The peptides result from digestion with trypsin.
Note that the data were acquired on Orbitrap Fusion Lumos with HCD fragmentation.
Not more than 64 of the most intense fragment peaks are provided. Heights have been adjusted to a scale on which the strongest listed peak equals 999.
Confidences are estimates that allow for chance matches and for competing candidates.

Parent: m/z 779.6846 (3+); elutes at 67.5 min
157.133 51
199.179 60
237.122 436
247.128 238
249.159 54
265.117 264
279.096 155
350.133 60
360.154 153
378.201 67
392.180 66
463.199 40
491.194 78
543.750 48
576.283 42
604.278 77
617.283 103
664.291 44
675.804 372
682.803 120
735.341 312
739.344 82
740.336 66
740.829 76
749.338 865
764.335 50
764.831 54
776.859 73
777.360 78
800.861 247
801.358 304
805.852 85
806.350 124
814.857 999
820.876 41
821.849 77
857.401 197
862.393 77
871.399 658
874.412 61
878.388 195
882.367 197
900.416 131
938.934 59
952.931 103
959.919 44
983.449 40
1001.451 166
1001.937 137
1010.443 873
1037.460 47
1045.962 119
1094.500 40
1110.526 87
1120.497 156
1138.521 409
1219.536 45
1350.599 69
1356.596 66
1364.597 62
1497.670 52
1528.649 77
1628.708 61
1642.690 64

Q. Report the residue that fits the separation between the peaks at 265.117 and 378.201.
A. Peak-to-peak difference 113.084; matches leucine or isoleucine (L/I), residue mass 113.084.

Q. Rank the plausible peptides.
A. TYLNGDHVTHPDFMLYDALD (0.99)

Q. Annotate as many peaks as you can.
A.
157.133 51 unassigned
199.179 60 unassigned
237.122 436 a2
247.128 238 y2
249.159 54 unassigned
265.117 264 b2
279.096 155 int YD
350.133 60 int YDA
360.154 153 int PDF
378.201 67 b3
392.180 66 int LYD
463.199 40 unassigned
491.194 78 int PDFM
543.750 48 unassigned
576.283 42 unassigned
604.278 77 int PDFML
617.283 103 unassigned
664.291 44 b6
675.804 372 b12^2+
682.803 120 unassigned
735.341 312 unassigned
739.344 82 unassigned
740.336 66 b13-H2O^2+
740.829 76 b13-NH3^2+
749.338 865 b13^2+
764.335 50 unassigned
764.831 54 unassigned
776.859 73 unassigned
777.360 78 unassigned
800.861 247 unassigned
801.358 304 unassigned
805.852 85 b14-H2O^2+
806.350 124 b14-NH3^2+
814.857 999 b14^2+
820.876 41 unassigned
821.849 77 unassigned
857.401 197 unassigned
862.393 77 b15-H2O^2+
871.399 658 b15^2+
874.412 61 unassigned
878.388 195 unassigned
882.367 197 unassigned
900.416 131 b8
938.934 59 unassigned
952.931 103 b16^2+
959.919 44 unassigned
983.449 40 b9-H2O
1001.451 166 unassigned
1001.937 137 b17-NH3^2+
1010.443 873 b17^2+
1037.460 47 unassigned
1045.962 119 b18^2+
1094.500 40 unassigned
1110.526 87 a10
1120.497 156 unassigned
1138.521 409 b10
1219.536 45 unassigned
1350.599 69 b12
1356.596 66 unassigned
1364.597 62 unassigned
1497.670 52 b13
1528.649 77 unassigned
1628.708 61 b14
1642.690 64 unassigned

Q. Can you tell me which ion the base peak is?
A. That's b14^2+ at m/z 814.857, in other words the first 14 residues (TYLNGDHVTHPDFM), charge 2+.

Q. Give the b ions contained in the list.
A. b2, b3, b6, b8, b10, b12, b13, b14, b15, b16, b17 and b18.

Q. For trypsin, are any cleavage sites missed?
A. No site was missed.